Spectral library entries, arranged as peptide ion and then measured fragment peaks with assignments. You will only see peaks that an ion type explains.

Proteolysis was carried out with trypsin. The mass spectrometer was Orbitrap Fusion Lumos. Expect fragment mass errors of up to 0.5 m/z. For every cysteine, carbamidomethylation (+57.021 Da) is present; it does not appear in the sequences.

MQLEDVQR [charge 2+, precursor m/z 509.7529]
- 175.17 (Intensität 19) [y1]
- 232.15 (Intensität 12) [a2]
- 243.10 (Intensität 50) [b2-NH3]
- 260.08 (Intensität 185) [b2]
- 303.27 (Intensität 28) [y2]
- 373.21 (Intensität 36) [b3]
- 402.30 (Intensität 73) [y3]
- 435.40 (Intensität 130) [y7-H2O^2+]
- 517.34 (Intensität 107) [y4]
- 628.36 (Intensität 27) [y5-H2O]
- 646.36 (Intensität 291) [y5]
- 742.47 (Intensität 21) [y6-NH3]
- 759.47 (Intensität 1000) [y6]
- 869.49 (Intensität 21) [y7-H2O]
- 870.48 (Intensität 203) [y7-NH3]
- 887.48 (Intensität 148) [y7]
Estimated probability: 0.99

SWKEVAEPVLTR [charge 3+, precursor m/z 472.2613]
- 246.17 (Intensität 62) [a2]
- 274.20 (Intensität 55) [b2]
- 276.26 (Intensität 64) [y2]
- 293.37 (Intensität 383) [y5^2+]
- 389.32 (Intensität 392) [y3]
- 488.37 (Intensität 307) [y4]
- 531.32 (Intensität 80) [b4]
- 567.41 (Intensität 84) [y5-H2O]
- 571.55 (Intensität 74) [y10^2+]
- 585.42 (Intensität 1000) [y5]
- 602.34 (Intensität 94) [a5]
- 630.40 (Intensität 118) [b5]
- 696.43 (Intensität 104) [y6-H2O]
- 701.38 (Intensität 203) [b6]
- 714.40 (Intensität 85) [y6]
- 812.53 (Intensität 57) [b7-H2O]
- 830.42 (Intensität 238) [b7]
Estimated probability: 0.99

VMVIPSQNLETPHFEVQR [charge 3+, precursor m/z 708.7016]
- 203.25 (Intensität 107) [a2]
- 213.11 (Intensität 169) [b2-H2O]
- 231.17 (Intensität 210) [b2]
- 330.20 (Intensität 226) [b3]
- 531.34 (Intensität 91) [y4]
- 561.39 (Intensität 242) [y14^3+]
- 792.90 (Intensität 103) [y13^2+]
- 815.58 (Intensität 63) [y6]
- 841.66 (Intensität 1000) [y14^2+]
- 898.19 (Intensität 187) [y15^2+]
- 912.54 (Intensität 387) [y7]
- 947.66 (Intensität 186) [y16^2+]
- 1013.60 (Intensität 215) [y8]
- 1142.60 (Intensität 241) [y9]
- 1255.77 (Intensität 95) [y10]
- 1369.82 (Intensität 101) [y11]
Estimated probability: 0.99

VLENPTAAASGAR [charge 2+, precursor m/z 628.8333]
- 185.20 (Intensität 127) [a2]
- 213.18 (Intensität 120) [b2]
- 342.23 (Intensität 60) [b3]
- 390.20 (Intensität 57) [y4]
- 401.36 (Intensität 186) [y9^2+]
- 456.32 (Intensität 63) [b4]
- 458.33 (Intensität 57) [y10^2+]
- 461.29 (Intensität 88) [y5]
- 532.33 (Intensität 193) [y6]
- 579.55 (Intensität 89) [y12^2+]
- 603.35 (Intensität 162) [y7]
- 704.38 (Intensität 149) [y8]
- 778.56 (Intensität 122) [b8-H2O]
- 783.49 (Intensität 66) [y9-H2O]
- 801.48 (Intensität 1000) [y9]
- 897.59 (Intensität 42) [y10-H2O]
- 915.51 (Intensität 398) [y10]
- 1026.56 (Intensität 67) [y11-H2O]
- 1044.52 (Intensität 435) [y11]
- 1157.70 (Intensität 43) [y12]
Estimated probability: 0.99

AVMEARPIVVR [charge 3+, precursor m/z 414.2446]
- 171.16 (Intensität 31) [b2]
- 175.13 (Intensität 37) [y1]
- 405.92 (Intensität 239) [y7^2+]
- 461.46 (Intensität 31) [y8-H2O^2+]
- 470.47 (Intensität 217) [y8^2+]
- 535.97 (Intensität 1000) [y9^2+]
- 583.43 (Intensität 91) [y5]
- 585.55 (Intensität 85) [y10^2+]
- 793.69 (Intensität 31) [y7-NH3]
- 868.61 (Intensität 24) [b8]
- 922.60 (Intensität 27) [y8-NH3]
Estimated probability: 0.99

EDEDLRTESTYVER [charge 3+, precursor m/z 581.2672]
- 175.15 (Intensität 103) [y1]
- 227.12 (Intensität 170) [b2-H2O]
- 304.23 (Intensität 112) [y2]
- 356.26 (Intensität 89) [b3-H2O]
- 403.36 (Intensität 411) [y3]
- 471.21 (Intensität 184) [b4-H2O]
- 538.43 (Intensität 93) [b9^2+ or y13^3+]
- 562.03 (Intensität 123) [y9-H2O^2+]
- 566.36 (Intensität 715) [y4]
- 570.99 (Intensität 670) [y9^2+]
- 618.56 (Intensität 112) [y10-H2O^2+]
- 627.58 (Intensität 1000) [y10^2+]
- 667.33 (Intensität 432) [y5]
- 685.09 (Intensität 891) [y11^2+]
- 736.52 (Intensität 84) [y6-H2O]
- 740.52 (Intensität 454) [y12-H2O^2+ or b6-H2O]
- 749.58 (Intensität 940) [y12^2+]
- 754.42 (Intensität 566) [y6]
- 807.10 (Intensität 556) [y13^2+]
- 841.44 (Intensität 154) [b7-H2O]
- 883.49 (Intensität 106) [y7]
- 970.45 (Intensität 396) [b8-H2O]
- 984.46 (Intensität 123) [y8]
- 1057.50 (Intensität 209) [b9-H2O]
- 1140.51 (Intensität 169) [y9]
- 1158.55 (Intensität 212) [b10-H2O]
Estimated probability: 0.99